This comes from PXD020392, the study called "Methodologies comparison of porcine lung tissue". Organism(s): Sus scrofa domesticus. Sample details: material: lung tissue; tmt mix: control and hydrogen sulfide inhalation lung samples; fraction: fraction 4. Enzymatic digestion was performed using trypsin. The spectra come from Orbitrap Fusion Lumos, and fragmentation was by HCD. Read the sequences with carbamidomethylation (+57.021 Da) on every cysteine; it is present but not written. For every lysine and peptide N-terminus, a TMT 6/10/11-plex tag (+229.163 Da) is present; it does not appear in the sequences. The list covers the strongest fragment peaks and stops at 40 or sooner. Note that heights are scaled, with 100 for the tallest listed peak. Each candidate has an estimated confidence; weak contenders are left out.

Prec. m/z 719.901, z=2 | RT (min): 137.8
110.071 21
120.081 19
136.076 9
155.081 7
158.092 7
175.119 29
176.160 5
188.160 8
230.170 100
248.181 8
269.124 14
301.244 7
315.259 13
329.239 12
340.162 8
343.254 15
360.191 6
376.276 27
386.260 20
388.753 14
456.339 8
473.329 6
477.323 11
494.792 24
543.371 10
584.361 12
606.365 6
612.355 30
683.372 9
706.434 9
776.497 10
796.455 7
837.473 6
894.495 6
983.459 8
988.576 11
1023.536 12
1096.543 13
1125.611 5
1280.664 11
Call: ILSYMGELQR, very strong
Elemental formula: C61[13C]4H108N15[15N]O18S
Calculated monoisotopic mass: 1437.7853 Da
Protein match: Rhotekin (RTKN, A0A8D1NCP6)
Neutral mass: 1437.787 Da
Order taken from the database: L8-Q9
Peak identities: tag ion (230.170), y1 (175.119), b1 (343.254), a1 (315.259), y9 (1096.543), b7 (1023.536), b3 (543.371), immonium Y (136.076), b4 (706.434), b2 (456.339), y8 (983.459), y1-NH3 (158.092), b5 (837.473), b6 (894.495)